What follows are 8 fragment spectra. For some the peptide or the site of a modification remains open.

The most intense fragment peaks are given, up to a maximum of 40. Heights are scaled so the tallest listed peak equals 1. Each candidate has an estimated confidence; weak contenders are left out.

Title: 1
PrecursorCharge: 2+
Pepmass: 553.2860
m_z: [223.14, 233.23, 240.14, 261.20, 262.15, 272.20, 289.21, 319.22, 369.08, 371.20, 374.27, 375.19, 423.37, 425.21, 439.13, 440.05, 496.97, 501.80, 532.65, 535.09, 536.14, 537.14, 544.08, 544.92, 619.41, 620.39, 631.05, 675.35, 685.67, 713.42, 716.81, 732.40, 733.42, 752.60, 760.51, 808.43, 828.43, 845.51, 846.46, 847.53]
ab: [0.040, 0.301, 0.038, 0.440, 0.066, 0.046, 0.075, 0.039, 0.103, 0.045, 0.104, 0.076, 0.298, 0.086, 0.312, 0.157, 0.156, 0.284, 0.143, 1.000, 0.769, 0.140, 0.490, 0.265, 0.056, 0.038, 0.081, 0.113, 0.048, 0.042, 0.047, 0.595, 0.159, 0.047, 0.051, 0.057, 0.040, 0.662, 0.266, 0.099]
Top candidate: LFIGD(+57.02)QNNK
Reliability: likely, 70%
Explained peaks:
233.23 → a2
261.20 → y2 or b2
374.27 → b3
375.19 → y3
423.37 → y7 2+
496.97 → y8 2+
544.08 → p-H2O 2+
675.35 → y5
713.42 → b6-H2O
732.40 → y6
733.42 → y6 M+1
845.51 → y7
846.46 → y7 M+1

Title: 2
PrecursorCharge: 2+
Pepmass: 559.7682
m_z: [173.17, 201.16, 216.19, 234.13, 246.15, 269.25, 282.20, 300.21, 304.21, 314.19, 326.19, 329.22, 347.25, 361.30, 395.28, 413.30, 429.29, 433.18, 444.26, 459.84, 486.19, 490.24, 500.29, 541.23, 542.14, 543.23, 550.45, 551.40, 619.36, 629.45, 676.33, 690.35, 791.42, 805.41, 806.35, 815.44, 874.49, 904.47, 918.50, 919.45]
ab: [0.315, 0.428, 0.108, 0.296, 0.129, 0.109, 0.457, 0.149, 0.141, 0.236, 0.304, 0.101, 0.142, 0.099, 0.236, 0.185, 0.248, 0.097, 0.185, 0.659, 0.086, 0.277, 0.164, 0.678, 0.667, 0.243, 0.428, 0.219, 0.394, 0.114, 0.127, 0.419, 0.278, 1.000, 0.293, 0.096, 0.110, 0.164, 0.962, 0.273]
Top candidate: SLLDAEE(+57.02)ER
Reliability: toss-up, 55%
Close rivals: SLLDAE(+57.02)EER (long shot, 10%); SLLDAEEE(+57.02)R (long shot, 5%)
Same sequence; the site is what is uncertain.
Explained peaks (top candidate):
173.17 → a2
201.16 → b2
304.21 → y2
314.19 → b3
429.29 → b4
459.84 → y7 2+
490.24 → y3
500.29 → b5
550.45 → p-H2O 2+
619.36 → y4
629.45 → b6
690.35 → y5
805.41 → y6
806.35 → y6 M+1
815.44 → b7
918.50 → y7
919.45 → y7 M+1

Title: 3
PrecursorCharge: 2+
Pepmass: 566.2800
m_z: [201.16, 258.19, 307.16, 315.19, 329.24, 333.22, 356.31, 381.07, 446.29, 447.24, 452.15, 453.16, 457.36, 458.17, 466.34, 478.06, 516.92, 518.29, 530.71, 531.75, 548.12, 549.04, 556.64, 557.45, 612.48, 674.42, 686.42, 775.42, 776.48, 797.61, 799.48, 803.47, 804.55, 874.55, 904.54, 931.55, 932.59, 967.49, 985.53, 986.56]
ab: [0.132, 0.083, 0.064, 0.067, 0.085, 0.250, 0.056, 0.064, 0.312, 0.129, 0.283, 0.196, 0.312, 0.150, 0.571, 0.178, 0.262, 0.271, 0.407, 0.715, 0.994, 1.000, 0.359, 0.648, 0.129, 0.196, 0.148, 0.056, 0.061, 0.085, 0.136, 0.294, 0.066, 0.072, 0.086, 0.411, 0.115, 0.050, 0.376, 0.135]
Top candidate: AEQEDIIE(+57.02)K
Reliability: very likely, 90%
PTMs: carbamidomethylation on E8; Chemical formula: C47H78N12O20; Share of listed intensity explained: 45%
Explained peaks:
201.16 → b2
315.19 → y2-H2O
329.24 → b3
333.22 → y2
446.29 → y3
447.24 → y3 M+1
466.34 → y7 2+
530.71 → y8 2+
557.45 → p-H2O 2+
674.42 → y5
686.42 → b6
799.48 → b7
803.47 → y6
804.55 → y6 M+1
931.55 → y7
932.59 → y7 M+1
967.49 → b8-H2O
985.53 → b8
986.56 → b8 M+1

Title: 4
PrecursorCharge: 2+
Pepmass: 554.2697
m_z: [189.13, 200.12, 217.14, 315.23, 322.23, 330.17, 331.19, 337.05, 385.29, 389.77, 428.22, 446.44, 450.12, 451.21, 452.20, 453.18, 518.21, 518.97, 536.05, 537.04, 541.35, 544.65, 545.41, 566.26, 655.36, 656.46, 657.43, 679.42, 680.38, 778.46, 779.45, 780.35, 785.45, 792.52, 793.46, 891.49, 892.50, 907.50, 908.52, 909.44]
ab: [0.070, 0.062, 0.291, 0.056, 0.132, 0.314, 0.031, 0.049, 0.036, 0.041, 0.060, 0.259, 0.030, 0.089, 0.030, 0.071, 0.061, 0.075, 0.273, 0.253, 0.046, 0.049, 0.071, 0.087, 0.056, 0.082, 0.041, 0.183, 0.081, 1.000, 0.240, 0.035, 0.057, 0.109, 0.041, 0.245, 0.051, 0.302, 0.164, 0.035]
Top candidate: SELPDIYS(+27.99)R
Reliability: very likely, 85%
PTMs: formylation on S8; Chemical formula: C48H74N12O18; Share of listed intensity explained: 54%
Explained peaks:
189.13 → a2
200.12 → b2-NH3
217.14 → b2
330.17 → b3
389.77 → y6 2+
446.44 → y7 2+
453.18 → y3
545.41 → p-H2O 2+
566.26 → y4
655.36 → b6
778.46 → y6
779.45 → y6 M+1
891.49 → y7
892.50 → y7 M+1

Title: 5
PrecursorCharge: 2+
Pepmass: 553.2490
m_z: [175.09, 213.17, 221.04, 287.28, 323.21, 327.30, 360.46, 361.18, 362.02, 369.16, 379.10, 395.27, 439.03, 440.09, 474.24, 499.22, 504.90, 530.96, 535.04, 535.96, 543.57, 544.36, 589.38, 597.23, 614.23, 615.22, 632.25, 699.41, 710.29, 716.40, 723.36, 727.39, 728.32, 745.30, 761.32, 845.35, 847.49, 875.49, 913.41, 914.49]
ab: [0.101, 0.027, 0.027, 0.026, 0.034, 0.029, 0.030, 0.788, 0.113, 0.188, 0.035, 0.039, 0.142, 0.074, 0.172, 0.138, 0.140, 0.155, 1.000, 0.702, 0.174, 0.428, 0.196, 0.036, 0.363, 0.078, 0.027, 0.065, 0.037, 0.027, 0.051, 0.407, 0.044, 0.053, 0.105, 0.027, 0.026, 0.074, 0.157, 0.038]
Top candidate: ETND(+57.02)DIWR
Reliability: likely, 75%
Explained peaks:
175.09 → y1
213.17 → b2-H2O
361.18 → y2
362.02 → y2 M+1
474.24 → y3
499.22 → b4-H2O
544.36 → p-H2O 2+
589.38 → y4
614.23 → b5-H2O
632.25 → b5
745.30 → b6
761.32 → y5
875.49 → y6
913.41 → b7-H2O
914.49 → b7-H2O M+1

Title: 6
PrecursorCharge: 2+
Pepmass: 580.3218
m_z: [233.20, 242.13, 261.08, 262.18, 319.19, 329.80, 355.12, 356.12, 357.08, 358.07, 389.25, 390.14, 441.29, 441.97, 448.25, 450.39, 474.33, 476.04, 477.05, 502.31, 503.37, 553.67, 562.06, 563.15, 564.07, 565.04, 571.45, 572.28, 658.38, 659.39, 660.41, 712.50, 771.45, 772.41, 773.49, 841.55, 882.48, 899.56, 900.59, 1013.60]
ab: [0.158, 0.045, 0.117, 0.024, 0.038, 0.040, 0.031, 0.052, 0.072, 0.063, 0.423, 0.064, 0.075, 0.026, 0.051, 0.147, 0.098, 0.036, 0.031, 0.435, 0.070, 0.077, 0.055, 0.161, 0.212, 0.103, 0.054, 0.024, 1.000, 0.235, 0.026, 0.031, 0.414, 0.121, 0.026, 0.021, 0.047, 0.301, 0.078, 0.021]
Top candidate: FLQLPIED(+57.02)K
Reliability: likely, 65%
Close rivals: FLQLPIE(+57.02)DK (long shot, 10%)
Same sequence; the site is what is uncertain.
Explained peaks (top candidate):
233.20 → a2
261.08 → b2
319.19 → y2
329.80 → y5 2+
389.25 → b3
390.14 → b3 M+1
441.29 → y7-H2O 2+
448.25 → y3
450.39 → y7 2+
474.33 → a4
502.31 → b4
503.37 → b4 M+1
658.38 → y5
659.39 → y5 M+1
712.50 → b6
771.45 → y6
772.41 → y6 M+1
841.55 → b7
882.48 → y7-NH3
899.56 → y7
900.59 → y7 M+1
1013.60 → b8

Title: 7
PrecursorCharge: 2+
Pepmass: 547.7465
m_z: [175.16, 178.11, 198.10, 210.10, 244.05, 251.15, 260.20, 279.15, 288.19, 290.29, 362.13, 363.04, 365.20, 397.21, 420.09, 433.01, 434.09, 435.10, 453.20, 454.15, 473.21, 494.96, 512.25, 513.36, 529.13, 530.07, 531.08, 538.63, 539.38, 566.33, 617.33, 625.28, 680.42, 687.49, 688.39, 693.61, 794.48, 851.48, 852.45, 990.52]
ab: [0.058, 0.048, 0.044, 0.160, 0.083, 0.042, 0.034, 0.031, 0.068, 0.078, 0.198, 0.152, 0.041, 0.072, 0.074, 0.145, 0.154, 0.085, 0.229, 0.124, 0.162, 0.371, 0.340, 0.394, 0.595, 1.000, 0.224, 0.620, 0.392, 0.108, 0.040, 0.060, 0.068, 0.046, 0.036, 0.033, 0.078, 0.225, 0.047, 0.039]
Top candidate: (+27.99)-NTGNNLYDR
Reliability: toss-up, 60%
Close rivals: NT(+27.99)GNNLYDR (long shot, 30%)
Same sequence; the site is what is uncertain.
Explained peaks (top candidate):
175.16 → y1
244.05 → b2
290.29 → y2
397.21 → b4-H2O
453.20 → y3
512.25 → b5-NH3
529.13 → b5
538.63 → p-H2O 2+
566.33 → y4
625.28 → b6-NH3
680.42 → y5
794.48 → y6
851.48 → y7
852.45 → y7 M+1

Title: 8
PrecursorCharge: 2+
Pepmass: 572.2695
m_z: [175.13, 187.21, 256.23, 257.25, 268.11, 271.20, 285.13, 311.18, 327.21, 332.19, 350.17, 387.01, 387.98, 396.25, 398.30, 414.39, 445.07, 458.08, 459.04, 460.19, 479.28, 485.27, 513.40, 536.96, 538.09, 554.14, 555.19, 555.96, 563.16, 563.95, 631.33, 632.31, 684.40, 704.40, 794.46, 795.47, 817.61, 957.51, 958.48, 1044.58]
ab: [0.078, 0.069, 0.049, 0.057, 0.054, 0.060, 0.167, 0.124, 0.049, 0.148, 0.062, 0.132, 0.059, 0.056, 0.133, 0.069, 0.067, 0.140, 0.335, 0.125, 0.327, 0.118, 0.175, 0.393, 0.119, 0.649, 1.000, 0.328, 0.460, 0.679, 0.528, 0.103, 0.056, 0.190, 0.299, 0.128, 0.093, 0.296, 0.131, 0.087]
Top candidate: VSYYGNPTS(+27.99)K
Reliability: toss-up, 45%
Close rivals: VSYYGNPT(+27.99)SK (toss-up, 45%)
Same sequence; the site is what is uncertain.
Explained peaks (top candidate):
187.21 → b2
332.19 → b3-H2O
350.17 → b3
479.28 → y8 2+
485.27 → a4
513.40 → b4
563.16 → p-H2O 2+
631.33 → y6
632.31 → y6 M+1
684.40 → b6
794.46 → y7
795.47 → y7 M+1
957.51 → y8
958.48 → y8 M+1
1044.58 → y9

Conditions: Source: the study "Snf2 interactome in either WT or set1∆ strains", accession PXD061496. Sample origin: Saccharomyces cerevisiae. The study asks whether the histone H3K4 methyltransferase complex SET1C/COMPASS interacts with and methylates the SWI/SNF remodeler subunit Snf2 in vivo. GFP-tagged Snf2 was affinity-purified with GFP nanobodies from wild-type and set1 deletion yeast strains (three biological replicates each, plus untagged controls), and co-purifying proteins and modifications were identified by LC-MS/MS. The digest was prepared with trypsin. Which instrument? Orbitrap Fusion. Low-resolution MS/MS; allow 0.5 m/z on fragment masses.